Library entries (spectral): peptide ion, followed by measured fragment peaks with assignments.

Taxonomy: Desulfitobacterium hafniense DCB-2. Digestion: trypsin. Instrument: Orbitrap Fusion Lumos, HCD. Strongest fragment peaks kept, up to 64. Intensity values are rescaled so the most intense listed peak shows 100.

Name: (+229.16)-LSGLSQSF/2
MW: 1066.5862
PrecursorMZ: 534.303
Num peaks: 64
101.071 8 immonium Q
105.066 4
120.081 40 immonium F
136.076 4
153.067 3
166.087 51 y1
170.093 4
171.077 5
173.150 3
178.253 15
181.062 3
183.150 4
198.088 7 SQ-H2O internal
199.072 5
207.114 10
211.145 3
216.099 11 SQ internal
230.171 35 cleaved tag
235.109 10 y2-H2O
253.119 25 y2
268.094 4
279.102 4
279.135 15
300.136 3
315.261 11 a1
321.215 3
322.177 3
335.212 3
340.163 25
343.256 17 b1
343.725 4
344.216 6
346.141 3
363.168 4 y3-H2O
376.278 13
400.277 3
430.289 18 b2
459.315 7 a3
469.299 5 b3-H2O
470.257 14
487.310 100 b3
530.280 6
572.400 42 a4
587.301 4
600.394 68 b4
643.434 3
659.432 12 a5
669.416 32 b5-H2O
670.338 3
679.317 4
686.443 4
687.427 33 b5
688.351 3
704.453 12
759.388 4
787.490 8 a6
793.360 5
797.475 5 b6-H2O
815.486 16 b6
828.408 4
846.418 3
857.497 3
874.521 3
954.467 4
Match confidence: high

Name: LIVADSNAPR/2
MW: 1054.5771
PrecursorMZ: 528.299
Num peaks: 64
110.072 10
136.076 3
140.082 2
143.118 8 VA-CO internal
156.077 2
158.093 4 y1-NH3
171.113 5 VA internal
175.120 10 y1
178.248 3
178.255 12
185.166 6 IV-CO internal
199.181 99 a2
202.083 3 SN internal
212.140 3
213.160 2 IV internal
227.176 37 b2
230.171 10
249.157 8
255.146 35 y2-NH3
263.154 5
272.173 14 y2
273.121 2 SNA internal
286.141 3 VAD internal
297.665 4
306.671 4
317.111 2 DSN internal
317.204 2
326.184 6 y3-NH3
326.245 3 b3
331.219 2
334.192 3
339.184 4
343.210 5 y3
348.189 11
357.194 3
370.138 3
376.278 3
388.147 4 ADSN internal
388.241 10
392.732 3
399.719 2
433.299 4
439.232 4
440.230 3 y4-NH3
442.159 2
457.254 5 y4
459.185 6
472.274 2
496.267 3
497.306 3
525.300 3
531.300 2
544.286 65 y5
558.255 3
616.352 2
617.357 3
642.288 2 y6-NH3
659.313 31 y6
712.340 3 y7-H2O
730.350 63 y7
811.410 3 y8-H2O
812.395 3 y8-NH3
829.419 100 y8
942.503 7 y9
Match confidence: high

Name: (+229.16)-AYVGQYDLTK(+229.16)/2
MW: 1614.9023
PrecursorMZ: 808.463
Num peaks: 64
101.211 3
116.071 3
120.081 4
136.076 9 immonium Y
145.581 3
145.739 3
151.478 3
153.390 3
164.817 3
173.150 6
176.160 4
178.253 54
186.154 6
188.160 9
206.264 3
212.313 3
229.168 4
230.171 100 cleaved tag
230.178 4
247.109 3
273.213 14 a1
287.193 6
300.224 4
301.209 34 b1
327.939 4
330.847 3
376.278 66 y1
384.326 4
434.263 6
436.279 13 a2
454.221 4
464.273 41 b2
477.327 13 y2
493.229 4 YDLT internal
509.298 3
523.347 27
535.348 9 a3
547.348 4
563.342 21 b3
590.411 19 y3
620.365 9 b4
636.433 8
693.455 5
705.439 9 y4
748.426 18 b5
775.460 19
790.471 46
868.505 9 y5
911.488 8 b6
996.564 4 y6
1005.466 4
1026.515 36 b7
1053.584 21 y7
1139.595 5 b8
1152.651 7 y8
1229.879 4
1240.644 5 b9
1315.720 6 y9
1434.956 4
1457.791 5
1458.793 11
1461.805 7
1537.019 4
1613.242 4
Match confidence: high

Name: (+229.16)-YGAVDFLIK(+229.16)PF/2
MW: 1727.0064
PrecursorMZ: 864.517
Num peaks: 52
100.325 3
101.207 4
106.875 4
108.148 4
113.255 5
116.071 5
117.449 4
119.016 4
120.265 4
120.298 4
120.616 3
124.204 4
125.367 4
136.220 6
136.322 5
142.214 4
144.247 4
155.647 8
155.656 5
155.729 4
166.990 4
167.380 5
178.253 100
179.564 7
179.576 6
193.645 5
209.503 5
210.503 6
227.156 7
227.909 5
230.171 60 cleaved tag
243.168 5
253.300 5
263.141 5 y2
268.765 5
281.746 5
289.065 6
298.567 5
301.374 6
309.172 6
330.554 6
365.242 7 a1
455.321 8
493.299 8 a3
521.294 12 b3
733.448 12 b9++
735.392 24 b5
882.461 20 b6
995.542 25 b7
1041.584 6
1108.631 11 b8
1719.564 8
Match confidence: high

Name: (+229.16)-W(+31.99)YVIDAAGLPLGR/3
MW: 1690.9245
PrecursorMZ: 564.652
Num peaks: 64
104.275 2
115.087 5 AA-CO internal
116.071 2
136.076 14 immonium Y
143.082 2 AA internal
143.118 5
158.093 6 y1-NH3
159.077 8 DA-CO internal
172.108 4
175.119 22 y1
178.248 3
178.255 10
183.150 26 LP-CO internal
187.072 7 DA internal
200.103 6 AAG internal
210.626 5
211.145 16 LP internal
215.114 8 y2-NH3
221.643 15 y4++
229.119 20 ID internal
230.171 8 cleaved tag
232.141 9 y2
247.197 12
258.109 2 DAA internal
268.166 10 GLP internal
269.156 4
283.153 5
285.193 10
286.178 2
292.159 5
300.156 2 IDA internal
315.131 3 DAAG internal
327.695 2
328.199 9 y3-NH3
341.693 15
345.225 10 y3
355.691 7
382.246 7
398.236 4
407.241 2
408.226 2
412.233 2
420.246 9 a1
424.268 6 y4-H2O
425.252 28 y4-NH3
442.279 100 y4
448.241 47 b1
470.749 2
555.363 8 y5
583.310 28 a2
611.305 71 b2
612.385 71 y6
682.379 19 a3
683.422 32 y7
710.373 99 b3
754.459 17 y8
823.458 12 b4
869.487 22 y9
938.485 70 b5
982.571 3 y10
1009.522 14 b6
1080.558 5 b7
1137.581 7 b8
1138.584 11
Match confidence: fairly high